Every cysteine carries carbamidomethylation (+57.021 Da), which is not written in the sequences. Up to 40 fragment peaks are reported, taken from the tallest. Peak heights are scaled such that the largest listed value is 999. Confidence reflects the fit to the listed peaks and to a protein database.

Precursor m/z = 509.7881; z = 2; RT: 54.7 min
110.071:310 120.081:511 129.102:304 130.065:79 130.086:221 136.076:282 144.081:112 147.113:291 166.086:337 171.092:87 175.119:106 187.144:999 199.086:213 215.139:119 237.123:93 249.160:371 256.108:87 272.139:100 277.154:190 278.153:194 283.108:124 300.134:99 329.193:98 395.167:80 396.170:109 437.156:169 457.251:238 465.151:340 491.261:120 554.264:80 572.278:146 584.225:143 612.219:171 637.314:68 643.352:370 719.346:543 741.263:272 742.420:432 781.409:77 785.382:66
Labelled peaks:
mz,ion
175.119,y1 +R
643.352,y6
742.420,y7 +V
277.154,b2 +LY
249.160,a2
136.076,Y immonium
Assignment: LYVGNLSPR [tentative, 60%]
Precursor neutral mass: 1017.562 Da

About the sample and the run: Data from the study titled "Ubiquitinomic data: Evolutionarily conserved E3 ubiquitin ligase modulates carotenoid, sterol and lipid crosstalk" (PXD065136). The analysed material came from Phaffia rhodozyma. Conditions of this sample: strain: CBS 6938; genotype: wild type; material: cells; time: 12 h culture; extract: K-ε-GG ubiquitin remnant peptide enrichment. Cleaved with trypsin. Acquired on Q Exactive HF-X with HCD.